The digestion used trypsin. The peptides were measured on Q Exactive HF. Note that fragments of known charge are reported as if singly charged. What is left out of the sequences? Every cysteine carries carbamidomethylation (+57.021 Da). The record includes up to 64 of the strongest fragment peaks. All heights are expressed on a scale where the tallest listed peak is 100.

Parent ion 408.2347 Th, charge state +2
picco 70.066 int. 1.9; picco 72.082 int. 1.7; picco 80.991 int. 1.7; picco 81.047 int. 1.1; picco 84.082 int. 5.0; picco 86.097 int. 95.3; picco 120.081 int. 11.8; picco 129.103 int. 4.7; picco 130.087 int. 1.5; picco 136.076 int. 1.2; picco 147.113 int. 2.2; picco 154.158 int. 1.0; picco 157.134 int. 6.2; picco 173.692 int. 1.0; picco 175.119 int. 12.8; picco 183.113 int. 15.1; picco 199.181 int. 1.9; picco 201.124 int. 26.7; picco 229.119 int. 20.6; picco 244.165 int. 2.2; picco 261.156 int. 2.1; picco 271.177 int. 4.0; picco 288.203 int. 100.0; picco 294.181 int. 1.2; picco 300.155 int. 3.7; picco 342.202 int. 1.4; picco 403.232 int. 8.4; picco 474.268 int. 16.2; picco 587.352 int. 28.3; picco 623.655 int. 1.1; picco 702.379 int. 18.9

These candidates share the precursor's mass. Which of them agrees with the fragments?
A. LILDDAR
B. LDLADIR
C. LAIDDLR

Option B, LDLADIR. Tally of matched b and y ions: 2 for A, 9 for B and 4 for C.

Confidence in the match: secure, 98%
What each peak is:
* 175.12 = y1 +R
* 288.20 = y2 +I
* 403.23 = y3 +D
* 474.27 = y4 +A
* 587.35 = y5 +L
* 294.18 = y5++
* 702.38 = y6 +D
* 229.12 = b2 +LD
* 342.20 = b3 +L
* 271.18 = y2-NH3
* 201.12 = a2
* 300.16 = int(DLA)
* 86.10 = imm(L/I)